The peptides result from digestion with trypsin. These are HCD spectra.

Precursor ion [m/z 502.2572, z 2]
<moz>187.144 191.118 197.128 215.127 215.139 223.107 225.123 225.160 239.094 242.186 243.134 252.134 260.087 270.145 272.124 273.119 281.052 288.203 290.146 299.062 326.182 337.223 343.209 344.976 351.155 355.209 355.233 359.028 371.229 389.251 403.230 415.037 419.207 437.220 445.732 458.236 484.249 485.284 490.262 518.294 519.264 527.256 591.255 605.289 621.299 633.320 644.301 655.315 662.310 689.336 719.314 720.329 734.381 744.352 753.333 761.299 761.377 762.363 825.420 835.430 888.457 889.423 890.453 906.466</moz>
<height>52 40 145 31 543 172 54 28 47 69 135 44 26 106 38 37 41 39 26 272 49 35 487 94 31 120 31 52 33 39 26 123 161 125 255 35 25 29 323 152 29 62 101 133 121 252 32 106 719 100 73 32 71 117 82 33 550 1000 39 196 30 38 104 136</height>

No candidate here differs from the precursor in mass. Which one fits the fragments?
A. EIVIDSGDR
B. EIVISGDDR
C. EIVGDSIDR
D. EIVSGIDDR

Which one? C, EIVGDSIDR. The counts of b and y ions that match are 4 for A, 4 for B, 7 for C and 4 for D.

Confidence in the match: 0.99
Annotation: 290.146: y2+, 403.230: y3+, 490.262: y4+, 605.289: y5+, 662.310: y6+, 761.377: y7+, 243.134: b2+, 273.119: y2-NH3+, 644.301: y6-H2O+, 744.352: y7-NH3+, 225.123: b2-H2O+, 215.139: a2+, 260.087: int GDS, 272.124: int VGD
Another precursor seems to contribute: LGIQGDPM[Oxidation]R (2+), giving 419.207: y3+, 591.255: y5+, 719.314: y6+, 889.423: y8+